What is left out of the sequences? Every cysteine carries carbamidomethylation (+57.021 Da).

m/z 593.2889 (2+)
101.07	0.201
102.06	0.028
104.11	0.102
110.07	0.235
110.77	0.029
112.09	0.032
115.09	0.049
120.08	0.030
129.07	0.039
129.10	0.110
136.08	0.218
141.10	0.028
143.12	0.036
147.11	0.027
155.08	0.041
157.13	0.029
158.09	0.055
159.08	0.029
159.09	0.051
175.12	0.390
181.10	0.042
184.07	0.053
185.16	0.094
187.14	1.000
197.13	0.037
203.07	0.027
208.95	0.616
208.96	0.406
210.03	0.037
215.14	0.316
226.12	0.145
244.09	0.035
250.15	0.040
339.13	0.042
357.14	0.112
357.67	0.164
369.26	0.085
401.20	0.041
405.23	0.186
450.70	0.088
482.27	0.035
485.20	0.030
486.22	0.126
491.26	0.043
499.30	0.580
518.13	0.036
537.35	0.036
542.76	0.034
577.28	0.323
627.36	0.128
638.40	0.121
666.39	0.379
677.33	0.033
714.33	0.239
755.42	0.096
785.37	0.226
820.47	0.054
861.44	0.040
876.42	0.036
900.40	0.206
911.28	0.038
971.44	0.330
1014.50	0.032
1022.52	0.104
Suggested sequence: TLADAHGDVMR
Probability correct: 99%
Chemical formula: C48H80N16O17S
Calculated mass: 1184.5608 Da
Share of listed intensity explained: 47%
Bond coverage: 8 of 10
Precursor neutral mass: 1184.563 Da
Annotated peaks:
- 187.14: a2
- 175.12: y1
- 971.44: y9
- 577.28: y5
- 215.14: b2
- 714.33: y6
- 110.07: imm(H)
- 785.37: y7
- 900.40: y8
- 405.23: y3
- 357.67: y6++
- 486.22: y9++
- 450.70: y8++
- 158.09: y1-NH3
- 401.20: b4
- 197.13: b2-H2O
- 542.76: y10++
- 112.09: imm(R-NH3)

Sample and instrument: Origin (species): Macrostomum lignano. Recorded for this sample: strain: DV1; material: tail tissue; extract: deglycosylated. Enzyme used for proteolysis: trypsin. Recorded with HCD fragmentation (instrument: Q Exactive).